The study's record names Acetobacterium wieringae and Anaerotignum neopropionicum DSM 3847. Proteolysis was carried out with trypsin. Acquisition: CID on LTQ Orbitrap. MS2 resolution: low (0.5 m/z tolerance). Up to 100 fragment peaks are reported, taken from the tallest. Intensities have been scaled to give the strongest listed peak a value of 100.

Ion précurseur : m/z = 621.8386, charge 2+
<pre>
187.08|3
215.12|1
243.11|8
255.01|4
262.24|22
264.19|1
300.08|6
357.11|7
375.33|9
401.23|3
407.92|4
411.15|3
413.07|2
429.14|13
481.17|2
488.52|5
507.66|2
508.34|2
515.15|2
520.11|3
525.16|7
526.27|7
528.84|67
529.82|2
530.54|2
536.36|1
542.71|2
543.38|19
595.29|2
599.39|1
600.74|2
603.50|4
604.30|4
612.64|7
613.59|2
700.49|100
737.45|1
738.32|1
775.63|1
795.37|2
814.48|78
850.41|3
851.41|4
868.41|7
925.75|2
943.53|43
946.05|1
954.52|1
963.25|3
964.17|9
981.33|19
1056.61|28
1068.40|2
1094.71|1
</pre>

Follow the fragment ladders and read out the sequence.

For the precursor at m/z 621.8386 in charge state 2+, the neutral mass is 1241.663 Da.

Series: y; read from: C-terminus; start: water plus a proton (19.018):
y2 262.24: +243.22 = a gap that could be D + K/Q, or E + N, or G + W, or R + S
y3 375.33: +113.09 = L/I
y4 488.52: +113.19 = L/I
y5 603.50: +114.98 = D
y6 700.49: +96.99 = P
y7 814.48: +113.99 = N
y8 943.53: +129.05 = E
y9 1056.61: +113.08 = L/I
From the end of the y ladder to the whole peptide (MH+): 186.06 = a gap that could be W, or A + D, or E + G, or S + V

b series, read from the N-terminus, beginning at a proton (1.007):
b 187.08: +186.07 = a gap that could be W, or A + D, or E + G, or S + V
b 300.08: +113.00 = L/I
b 429.14: +129.06 = E
b 543.38: +114.24 = N
b 868.41: +325.03 = an unread stretch
b 981.33: +112.92 = L/I
Between the last b ion and the whole peptide (MH+ - H2O): 243.33 = a gap that could be D + K/Q, or E + N, or G + W, or R + S

That gives <gap 186.07>LENPDLL<gap 243.22>; these steps do not settle the rest. Read L as L or I.

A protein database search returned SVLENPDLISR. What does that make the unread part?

- SV: calculated 186.100, observed 186.07
- SR: calculated 243.133, observed 243.22
Peptide mass: 1241.662 Da (calculated).

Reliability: 0.99
Peaks accounted for: 187.08 (b2), 262.24 (y2), 300.08 (b3), 375.33 (y3), 401.23 (a4), 407.92 (y7(2+)), 411.15 (b4-H2O), 429.14 (b4), 488.52 (y4), 525.16 (b5-H2O), 526.27 (b5-NH3), 528.84 (y9(2+)), 543.38 (b5), 603.50 (y5), 700.49 (y6), 814.48 (y7), 850.41 (b8-H2O), 851.41 (b8-NH3), 868.41 (b8), 943.53 (y8), 981.33 (b9), 1056.61 (y9)